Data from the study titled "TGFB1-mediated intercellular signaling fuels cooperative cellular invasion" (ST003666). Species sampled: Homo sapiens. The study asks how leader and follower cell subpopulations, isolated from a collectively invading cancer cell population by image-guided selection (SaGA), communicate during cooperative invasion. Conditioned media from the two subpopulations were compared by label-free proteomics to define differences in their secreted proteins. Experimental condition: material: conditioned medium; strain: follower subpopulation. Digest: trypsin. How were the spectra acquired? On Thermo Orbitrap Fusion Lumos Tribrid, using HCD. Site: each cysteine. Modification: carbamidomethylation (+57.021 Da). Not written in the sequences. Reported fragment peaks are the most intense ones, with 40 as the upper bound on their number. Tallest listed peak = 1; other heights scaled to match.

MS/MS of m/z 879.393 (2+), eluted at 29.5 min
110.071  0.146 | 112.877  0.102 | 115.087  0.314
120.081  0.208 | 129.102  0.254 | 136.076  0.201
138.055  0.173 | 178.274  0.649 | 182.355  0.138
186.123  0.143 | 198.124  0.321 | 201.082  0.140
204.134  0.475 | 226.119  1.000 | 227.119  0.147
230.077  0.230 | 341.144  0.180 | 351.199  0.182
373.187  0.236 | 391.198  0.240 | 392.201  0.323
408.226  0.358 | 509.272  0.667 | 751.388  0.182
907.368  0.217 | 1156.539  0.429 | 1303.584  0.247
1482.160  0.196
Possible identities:
#1 NDPQFGTSCEITGFGK, probability 99%
PTMs: only the fixed ones
Chemical formula: C75H112N20O27S
Monoisotopic mass: 1756.7726 Da
Share of listed intensity explained: 50%
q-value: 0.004
Protein's organism: Homo sapiens
Measured neutral mass: 1756.771 Da
Peptide ends: one end was not made by the enzyme
Identified fragments: y2 204.134; y3 351.199; y4 408.226; y5 509.272; y7 751.388; y11 1156.539; y12 1303.584; b2 230.077; y1-H2O 129.102; y2-H2O 186.123; y4-NH3 391.198; internal DPQ 341.144; internal PQF 373.187; imm(F) 120.081